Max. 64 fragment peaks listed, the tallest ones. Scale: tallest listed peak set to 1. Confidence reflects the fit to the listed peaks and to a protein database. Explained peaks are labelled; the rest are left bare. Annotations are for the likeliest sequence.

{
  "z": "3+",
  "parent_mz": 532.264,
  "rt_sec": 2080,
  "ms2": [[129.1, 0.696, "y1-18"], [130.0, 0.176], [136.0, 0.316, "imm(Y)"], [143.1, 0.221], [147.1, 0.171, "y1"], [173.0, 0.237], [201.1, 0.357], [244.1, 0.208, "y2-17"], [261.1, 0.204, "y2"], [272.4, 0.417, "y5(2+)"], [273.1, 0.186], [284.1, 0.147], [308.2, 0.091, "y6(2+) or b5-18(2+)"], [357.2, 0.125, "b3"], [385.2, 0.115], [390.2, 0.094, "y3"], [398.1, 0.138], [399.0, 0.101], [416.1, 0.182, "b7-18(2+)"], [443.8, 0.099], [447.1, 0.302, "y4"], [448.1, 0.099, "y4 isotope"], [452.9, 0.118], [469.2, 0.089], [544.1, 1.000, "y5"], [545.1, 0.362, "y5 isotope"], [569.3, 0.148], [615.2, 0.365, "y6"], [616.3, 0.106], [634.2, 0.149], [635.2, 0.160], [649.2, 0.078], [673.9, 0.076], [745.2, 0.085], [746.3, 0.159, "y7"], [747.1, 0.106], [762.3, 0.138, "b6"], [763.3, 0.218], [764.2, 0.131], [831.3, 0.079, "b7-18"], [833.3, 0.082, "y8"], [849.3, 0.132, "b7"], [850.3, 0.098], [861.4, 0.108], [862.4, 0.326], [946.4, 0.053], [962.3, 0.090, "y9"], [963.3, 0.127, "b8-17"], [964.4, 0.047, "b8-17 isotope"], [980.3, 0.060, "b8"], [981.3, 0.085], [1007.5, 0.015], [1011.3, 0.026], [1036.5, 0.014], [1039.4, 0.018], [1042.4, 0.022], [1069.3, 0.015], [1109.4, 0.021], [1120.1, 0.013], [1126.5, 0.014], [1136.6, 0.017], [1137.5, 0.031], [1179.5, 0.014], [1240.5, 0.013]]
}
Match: LKDIYESMAPGENK
Chance of being right: 99%
Competing matches: -
Share of listed intensity explained: 57%; Bond coverage: 10 of 13; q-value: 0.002

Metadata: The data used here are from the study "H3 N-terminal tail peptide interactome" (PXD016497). The sample material stems from Xenopus laevis. Recorded for this sample: material: egg extract; extract: biotinylated H3.3 N-terminal tail peptide pull-down, streptavidin beads. Proteins were proteolysed with trypsin. Acquisition: HCD on Orbitrap Fusion. Fragment tolerance: 0.5 m/z.